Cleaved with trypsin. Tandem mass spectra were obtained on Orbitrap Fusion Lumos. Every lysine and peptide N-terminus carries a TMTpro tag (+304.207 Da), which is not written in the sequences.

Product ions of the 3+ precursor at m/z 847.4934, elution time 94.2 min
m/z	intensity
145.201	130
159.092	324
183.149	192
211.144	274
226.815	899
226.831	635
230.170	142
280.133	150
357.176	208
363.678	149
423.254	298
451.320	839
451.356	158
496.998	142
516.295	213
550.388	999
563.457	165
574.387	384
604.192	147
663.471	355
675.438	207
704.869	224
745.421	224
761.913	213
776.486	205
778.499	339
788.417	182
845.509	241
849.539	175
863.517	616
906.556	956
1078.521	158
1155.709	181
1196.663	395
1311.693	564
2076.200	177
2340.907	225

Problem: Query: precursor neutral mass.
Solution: Result 2539.458 Da; calc: (m/z − 1.00728) × 3.

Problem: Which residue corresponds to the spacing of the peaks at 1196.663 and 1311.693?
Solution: A difference of 115.030 is observed; it matches aspartate (D), residue mass 115.027.

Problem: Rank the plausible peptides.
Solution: LGVTTSWFDPLIGADIVK
Reliability: high
Competing matches: none

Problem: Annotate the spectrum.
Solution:
- 550.388: y(2)
- 906.556: y(6)
- 451.320: y(1)
- 863.517: b(6)
- 1311.693: b(9)
- 1196.663: b(8)
- 574.387: b(3)
- 663.471: y(3)
- 778.499: y(4)
- 159.092: Imm-W
- 211.144: internal-PL
- 845.509: b(6)-H2O
- 357.176: internal-IGAD
- 675.438: b(4)
- 776.486: b(5)
- 183.149: internal-PL-CO
- 849.539: y(5)

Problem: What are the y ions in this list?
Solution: y1, y2, y3, y4, y5 and y6.